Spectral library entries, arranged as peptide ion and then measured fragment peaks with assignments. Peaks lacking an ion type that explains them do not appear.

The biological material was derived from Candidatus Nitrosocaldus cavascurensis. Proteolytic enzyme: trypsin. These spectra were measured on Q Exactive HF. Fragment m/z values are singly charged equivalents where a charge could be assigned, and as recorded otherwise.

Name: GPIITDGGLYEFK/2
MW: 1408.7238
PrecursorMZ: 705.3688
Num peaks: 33
120.081 3 imm. F
127.087 35 a2
129.102 5 y1-H2O
130.086 3 y1-NH3
136.076 4 imm. Y
147.113 6 y1
155.081 100 b2
183.149 11 int(PI-CO)
211.144 5 int(PI)
215.139 2 int(IT)
240.171 32 a3
250.155 3 b3-H2O
268.165 70 b3
276.170 2 y2-H2O
293.113 4 int(YE)
294.181 17 y2
343.161 3 int(DGGL)
353.254 20 a4
381.249 8 b4
391.197 2 int(GGLY)
405.214 7 y3-H2O
423.224 10 y3
586.286 18 y4
696.357 10 p-H2O^2
699.369 4 y5
756.393 4 y6
813.414 33 y7
928.440 27 y8
1011.475 4 y9-H2O
1029.488 78 y9
1124.556 4 y10-H2O
1142.572 54 y10
1255.655 9 y11
Probability: 99%

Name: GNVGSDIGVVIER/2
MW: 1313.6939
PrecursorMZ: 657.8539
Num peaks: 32
102.055 3 imm. E
129.102 11 int(VG-CO)
144.076 3 a2
155.045 10 b2-NH3
157.097 3 int(VG)
172.071 83 b2
175.119 12 y1
215.139 3 int(IE-CO)
243.133 14 int(IE)
243.145 7 a3
254.113 4 b3-NH3
260.087 3 int(GSD)
271.140 11 b3
304.161 7 y2
311.135 10 b4-NH3
328.160 3 b4
359.155 5 int(VGSD)
373.171 2 int(GSDI)
398.166 3 b5-NH3
400.219 2 y3-NH3
417.245 13 y3
513.194 3 b6-NH3
516.313 21 y4
615.381 11 y5
626.278 4 b7-NH3
672.403 81 y6
785.487 36 y7
900.514 23 y8
987.546 30 y9
1026.557 10 y10-H2O
1044.567 100 y10
1143.633 6 y11
Probability: 99%

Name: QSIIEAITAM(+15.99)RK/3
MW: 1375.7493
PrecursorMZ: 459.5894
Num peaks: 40
101.071 11 a1
102.055 7 imm. E
129.102 8 y1-H2O
157.133 19 int(AI-CO)
173.092 5 int(TA)
173.128 9 int(SI-CO)
185.128 9 int(AI)
188.102 5 a2
198.087 11 b2-H2O
199.071 7 b2-NH3
199.180 16 int(II-CO)
201.087 10 int(EA)
201.123 8 int(SI)
215.139 15 int(IT)
216.097 5 b2
227.175 9 int(II)
243.134 19 int(IE)
261.147 5 y4^2
311.170 9 b3-H2O
314.171 14 int(IEA)
424.255 7 b4-H2O
425.238 6 b4-NH3
450.248 7 y3
457.288 13 y4-CH4SO
521.286 27 y4
553.296 25 b5-H2O
558.334 48 y5-CH4SO
622.333 100 y5
624.334 53 b6-H2O
624.851 5 y11^2
671.416 9 y6-CH4SO
735.418 25 y6
737.419 5 b7-H2O
742.454 13 y7-CH4SO
806.454 43 y7
871.497 16 y8-CH4SO
917.486 37 y8-H2O
935.495 63 y8
984.580 7 y9-CH4SO
1048.580 53 y9
Probability: 99%

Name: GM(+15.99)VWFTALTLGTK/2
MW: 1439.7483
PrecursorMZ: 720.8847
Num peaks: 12
129.102 25 y1-H2O
147.113 40 y1
159.092 12 imm. W
205.064 100 b2
304.132 39 b3
305.182 14 y3
519.314 14 y5
703.434 19 y7
804.482 39 y8
951.545 76 y9
1137.631 45 y10
1236.697 18 y11
Probability: 99%